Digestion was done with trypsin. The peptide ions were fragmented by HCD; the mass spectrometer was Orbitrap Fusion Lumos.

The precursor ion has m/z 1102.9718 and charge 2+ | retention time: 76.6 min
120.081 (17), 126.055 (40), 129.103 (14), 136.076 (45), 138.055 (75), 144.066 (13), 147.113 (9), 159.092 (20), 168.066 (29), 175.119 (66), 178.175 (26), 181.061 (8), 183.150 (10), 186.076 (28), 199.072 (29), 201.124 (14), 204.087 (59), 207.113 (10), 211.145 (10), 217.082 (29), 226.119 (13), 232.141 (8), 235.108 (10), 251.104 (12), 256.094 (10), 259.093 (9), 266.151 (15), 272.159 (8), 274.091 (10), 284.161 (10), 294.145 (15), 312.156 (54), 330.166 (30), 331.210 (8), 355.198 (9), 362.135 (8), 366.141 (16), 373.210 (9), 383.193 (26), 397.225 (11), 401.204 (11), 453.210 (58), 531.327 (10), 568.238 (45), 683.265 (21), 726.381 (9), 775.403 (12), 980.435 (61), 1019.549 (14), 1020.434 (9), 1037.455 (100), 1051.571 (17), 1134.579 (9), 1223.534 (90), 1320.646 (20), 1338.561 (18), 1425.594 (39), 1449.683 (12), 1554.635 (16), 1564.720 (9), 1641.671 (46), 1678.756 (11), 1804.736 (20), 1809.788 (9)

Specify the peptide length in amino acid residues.
Residue count: 19.

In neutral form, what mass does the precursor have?
2203.929 Da, i.e. (m/z − 1.00728) × 2.

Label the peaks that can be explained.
[(175.119, "y1 +R"), (453.210, "y3 +YD"), (568.238, "y4 +D"), (683.265, "y5 +D"), (980.435, "y8 +PSL"), (1037.455, "y9 +G"), (1223.534, "y10 +W"), (1338.561, "y11 +D"), (1425.594, "y12 +S"), (1554.635, "y13 +E"), (1641.671, "y14 +S"), (1804.736, "y15 +Y"), (217.082, "b2 +ES"), (330.166, "b3 +L"), (401.204, "b4 +A"), (1020.434, "y9-17"), (199.072, "b2-18"), (312.156, "b3-18"), (383.193, "b4-18"), (373.210, "a4"), (201.124, "int(SL)"), (207.113, "int(AY-28)"), (235.108, "int(AY)"), (251.104, "int(YS)"), (272.159, "int(SLA)"), (355.198, "int(GPSL)"), (136.076, "Y immonium"), (159.092, "W immonium")]

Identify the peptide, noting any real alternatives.
ESLAYSESDWGPSLDDYDR - 99%

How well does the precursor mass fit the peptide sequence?
Theoretical m/z = 1102.9664, thus error = +4.9 ppm.

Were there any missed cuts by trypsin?
None present.

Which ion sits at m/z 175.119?
The ion y1 accounts for m/z 175.119: the last residue (R), charge 1+.